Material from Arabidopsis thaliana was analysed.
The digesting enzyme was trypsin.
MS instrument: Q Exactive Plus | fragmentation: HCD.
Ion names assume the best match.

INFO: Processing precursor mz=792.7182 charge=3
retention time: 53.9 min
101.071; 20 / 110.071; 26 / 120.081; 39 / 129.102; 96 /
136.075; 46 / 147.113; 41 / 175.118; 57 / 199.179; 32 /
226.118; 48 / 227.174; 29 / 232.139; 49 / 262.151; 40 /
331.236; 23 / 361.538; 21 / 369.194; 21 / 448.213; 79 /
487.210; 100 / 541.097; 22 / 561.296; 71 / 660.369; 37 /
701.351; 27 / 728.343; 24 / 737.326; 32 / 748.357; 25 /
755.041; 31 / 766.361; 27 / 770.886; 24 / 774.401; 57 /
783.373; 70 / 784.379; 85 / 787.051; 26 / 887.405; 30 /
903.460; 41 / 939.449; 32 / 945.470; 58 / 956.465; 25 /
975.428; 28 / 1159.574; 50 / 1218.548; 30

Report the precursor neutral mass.
In daltons, 2375.133, from (m/z − 1.00728) × 3.

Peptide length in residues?
It has 20 residues.

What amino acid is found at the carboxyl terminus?
Arginine, R.

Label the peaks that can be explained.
[(175.12, "y1"), (262.15, "y2"), (448.21, "y4"), (561.30, "y5"), (660.37, "y6"), (774.40, "y7"), (903.46, "y8"), (1159.57, "y10"), (701.35, "y11 2+"), (945.47, "y15 2+"), (487.21, "b5"), (975.43, "b9"), (226.12, "b2-H2O"), (728.34, "b12-H2O 2+"), (956.47, "b16-NH3 2+"), (787.05, "precursor-NH3 3+"), (101.07, "immonium Q"), (136.08, "immonium Y")]

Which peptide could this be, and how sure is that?
DKGADPYDLK[GG]QQENVLGESR, 0.99

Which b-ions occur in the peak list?
b5 and b9.

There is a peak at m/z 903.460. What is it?
At m/z 903.460: y8, corresponding to the last 8 residues (ENVLGESR), charge 1+.

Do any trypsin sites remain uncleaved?
The number of missed sites is 1: after K2.

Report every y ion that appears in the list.
y1, y2, y4, y5, y6, y7, y8, y10, y11 and y15.